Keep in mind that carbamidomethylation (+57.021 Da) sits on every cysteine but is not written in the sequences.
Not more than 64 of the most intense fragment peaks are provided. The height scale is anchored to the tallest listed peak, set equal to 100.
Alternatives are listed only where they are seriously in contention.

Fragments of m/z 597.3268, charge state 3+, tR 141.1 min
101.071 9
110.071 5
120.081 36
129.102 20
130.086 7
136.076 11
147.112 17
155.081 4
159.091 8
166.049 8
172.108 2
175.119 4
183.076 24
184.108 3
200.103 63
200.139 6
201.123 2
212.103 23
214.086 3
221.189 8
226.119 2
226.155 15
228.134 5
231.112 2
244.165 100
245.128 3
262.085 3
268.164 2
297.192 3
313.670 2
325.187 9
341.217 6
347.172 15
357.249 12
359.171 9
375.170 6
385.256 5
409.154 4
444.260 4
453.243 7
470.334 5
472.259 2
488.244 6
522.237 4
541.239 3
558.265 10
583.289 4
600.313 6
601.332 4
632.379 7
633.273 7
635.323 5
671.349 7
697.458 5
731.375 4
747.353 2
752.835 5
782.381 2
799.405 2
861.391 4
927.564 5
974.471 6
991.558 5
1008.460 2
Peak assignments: [(147.112, "y1 +K"), (244.165, "y2 +P"), (357.249, "y3 +I"), (470.334, "y4 +L"), (697.458, "y6 +NL"), (991.558, "y8 +FM[+15.9949]"), (200.103, "b2 +AQ"), (347.172, "b3 +F"), (558.265, "b5 +PN"), (671.349, "b6 +I"), (799.405, "b7 +Q"), (129.102, "y1-H2O"), (130.086, "y1-NH3"), (226.155, "y2-H2O"), (927.564, "y8-CH4SO"), (183.076, "b2-NH3"), (541.239, "b5-NH3"), (782.381, "b7-NH3"), (172.108, "a2"), (184.108, "PN-CO internal"), (200.139, "NI-CO internal"), (212.103, "PN internal"), (228.134, "NI internal"), (245.128, "FP internal"), (262.085, "M[+15.9949]N internal"), (325.187, "PNI internal"), (341.217, "NLL internal"), (359.171, "FPN internal"), (375.170, "M[+15.9949]NL internal"), (409.154, "FM[+15.9949]N internal"), (453.243, "PNIQ internal"), (522.237, "FM[+15.9949]NL internal"), (600.313, "PNIQF internal"), (101.071, "immonium Q"), (120.081, "immonium F")]
Best match: AQFPNIQFM[+15.9949]NLLIPK
Confidence: 0.99
Modifications: oxidation on M9 | Formula: C84H132N20O21S | Explained intensity: 77% | Bond coverage: 10 of 14 | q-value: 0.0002 | Precursor neutral mass: 1788.959 Da

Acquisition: The biological source of the sample is Aedes aegypti aegypti. Conditions of this sample: material: eggshell from mature ovarian follicles; extract: 6 M guanidine hydrochloride extraction, gel band; time: 4 days after blood meal. The digestion used trypsin. Spectra were acquired on Q Exactive Plus.